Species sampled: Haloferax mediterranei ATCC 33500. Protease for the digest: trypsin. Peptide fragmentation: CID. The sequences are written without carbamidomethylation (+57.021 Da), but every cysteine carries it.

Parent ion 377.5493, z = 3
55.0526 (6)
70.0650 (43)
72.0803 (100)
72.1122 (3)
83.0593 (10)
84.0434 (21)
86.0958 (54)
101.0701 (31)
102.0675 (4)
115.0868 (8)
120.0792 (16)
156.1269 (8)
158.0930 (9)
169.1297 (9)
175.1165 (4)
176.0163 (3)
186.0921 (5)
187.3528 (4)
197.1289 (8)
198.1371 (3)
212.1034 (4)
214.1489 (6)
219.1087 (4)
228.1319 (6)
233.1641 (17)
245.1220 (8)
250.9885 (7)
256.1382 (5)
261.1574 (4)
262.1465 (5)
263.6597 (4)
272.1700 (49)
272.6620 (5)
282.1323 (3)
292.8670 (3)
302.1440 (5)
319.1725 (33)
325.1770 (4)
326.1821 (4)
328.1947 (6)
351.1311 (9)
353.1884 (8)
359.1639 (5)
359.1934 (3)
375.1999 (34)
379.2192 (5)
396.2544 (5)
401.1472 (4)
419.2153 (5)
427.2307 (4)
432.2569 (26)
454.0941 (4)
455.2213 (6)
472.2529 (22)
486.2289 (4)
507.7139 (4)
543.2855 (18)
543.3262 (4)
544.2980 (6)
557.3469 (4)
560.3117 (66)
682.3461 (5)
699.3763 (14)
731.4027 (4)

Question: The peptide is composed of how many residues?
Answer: A total of 10 residues.

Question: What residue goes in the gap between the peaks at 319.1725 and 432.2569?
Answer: Taking the difference yields 113.0844, in agreement with leucine or isoleucine (L/I), residue mass 113.0841.

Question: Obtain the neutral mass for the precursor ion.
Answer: 1129.626 Da. Working: subtract the proton mass 1.00728 from the m/z, then multiply by 3.

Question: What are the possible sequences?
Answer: FLNPVQIGSR (confidence 99%)

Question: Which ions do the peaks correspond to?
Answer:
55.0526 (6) unassigned
70.0650 (43) immonium P
72.0803 (100) immonium V
72.1122 (3) unassigned
83.0593 (10) unassigned
84.0434 (21) immonium Q-NH3
86.0958 (54) immonium L/I
101.0701 (31) immonium Q
102.0675 (4) unassigned
115.0868 (8) unassigned
120.0792 (16) immonium F
156.1269 (8) unassigned
158.0930 (9) y1-NH3
169.1297 (9) unassigned
175.1165 (4) y1
176.0163 (3) unassigned
186.0921 (5) unassigned
187.3528 (4) unassigned
197.1289 (8) int. PV
198.1371 (3) unassigned
212.1034 (4) int. NP
214.1489 (6) unassigned
219.1087 (4) unassigned
228.1319 (6) int. LN
233.1641 (17) a2
245.1220 (8) y2-NH3
250.9885 (7) unassigned
256.1382 (5) unassigned
261.1574 (4) b2
262.1465 (5) y2
263.6597 (4) unassigned
272.1700 (49) unassigned
272.6620 (5) unassigned
282.1323 (3) unassigned
292.8670 (3) unassigned
302.1440 (5) y3-NH3
319.1725 (33) y3
325.1770 (4) unassigned
326.1821 (4) unassigned
328.1947 (6) unassigned
351.1311 (9) unassigned
353.1884 (8) unassigned
359.1639 (5) unassigned
359.1934 (3) unassigned
375.1999 (34) b3
379.2192 (5) unassigned
396.2544 (5) unassigned
401.1472 (4) unassigned
419.2153 (5) unassigned
427.2307 (4) y8-NH3²⁺
432.2569 (26) y4
454.0941 (4) unassigned
455.2213 (6) b4-NH3
472.2529 (22) b4
486.2289 (4) unassigned
507.7139 (4) unassigned
543.2855 (18) y5-NH3
543.3262 (4) unassigned
544.2980 (6) unassigned
557.3469 (4) unassigned
560.3117 (66) y5
682.3461 (5) b6-NH3
699.3763 (14) b6
731.4027 (4) unassigned

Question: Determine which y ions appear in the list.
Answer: y1, y2, y3, y4 and y5.

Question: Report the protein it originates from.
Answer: Enoyl-CoA hydratase (maoC, I3R9Z0), residues 163 to 172; number of other genes with the same peptide: 1.

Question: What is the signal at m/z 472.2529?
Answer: The peak at m/z 472.2529 comes from b4, that is, the first 4 residues (FLNP), charge 1+.

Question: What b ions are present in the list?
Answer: b2, b3, b4 and b6.